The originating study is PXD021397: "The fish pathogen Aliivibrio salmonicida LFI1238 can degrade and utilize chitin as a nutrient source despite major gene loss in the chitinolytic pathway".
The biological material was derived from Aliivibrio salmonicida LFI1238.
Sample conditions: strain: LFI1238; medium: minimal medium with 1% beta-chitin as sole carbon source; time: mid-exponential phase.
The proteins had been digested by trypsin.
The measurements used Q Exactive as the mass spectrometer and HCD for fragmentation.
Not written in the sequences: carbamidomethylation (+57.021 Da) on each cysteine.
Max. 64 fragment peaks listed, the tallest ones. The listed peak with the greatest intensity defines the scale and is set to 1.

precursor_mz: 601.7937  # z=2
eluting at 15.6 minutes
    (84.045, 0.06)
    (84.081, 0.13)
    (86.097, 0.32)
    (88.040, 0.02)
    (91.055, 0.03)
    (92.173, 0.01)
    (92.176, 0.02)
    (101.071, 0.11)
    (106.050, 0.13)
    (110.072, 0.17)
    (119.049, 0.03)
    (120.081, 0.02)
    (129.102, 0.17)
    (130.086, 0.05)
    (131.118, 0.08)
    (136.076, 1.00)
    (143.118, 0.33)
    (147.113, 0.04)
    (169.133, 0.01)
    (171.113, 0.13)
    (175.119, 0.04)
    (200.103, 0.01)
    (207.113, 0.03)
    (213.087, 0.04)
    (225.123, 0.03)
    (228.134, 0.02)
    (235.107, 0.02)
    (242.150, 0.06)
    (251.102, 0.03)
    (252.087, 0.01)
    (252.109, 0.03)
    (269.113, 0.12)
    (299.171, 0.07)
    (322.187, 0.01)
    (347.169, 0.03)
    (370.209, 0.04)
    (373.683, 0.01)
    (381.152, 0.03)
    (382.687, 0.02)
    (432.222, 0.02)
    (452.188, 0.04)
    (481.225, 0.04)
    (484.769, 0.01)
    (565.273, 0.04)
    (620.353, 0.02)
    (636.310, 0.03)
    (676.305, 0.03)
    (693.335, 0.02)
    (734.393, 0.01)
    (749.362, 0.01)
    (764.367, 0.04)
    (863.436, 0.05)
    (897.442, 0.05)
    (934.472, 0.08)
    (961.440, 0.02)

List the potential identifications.
AVQAIHNEAYS
Estimated confidence: 99%

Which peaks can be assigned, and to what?
imm E-H2O	84.05
imm L/I	86.10
y1-H2O	88.04
imm Q	101.07
y1	106.05
imm H	110.07
imm Y	136.08
a2	143.12
b2	171.11
QA internal	200.10
AY-CO internal	207.11
VQ internal	228.13
AY internal	235.11
y2-H2O	251.10
HN internal	252.11
y2	269.11
b3	299.17
AIH internal	322.19
b4	370.21
HNE internal	381.15
b8^2	432.22
HNEA internal	452.19
b6	620.35
b7	734.39
b8	863.44
b9	934.47

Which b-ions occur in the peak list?
b2, b3, b4, b6, b7, b8 and b9.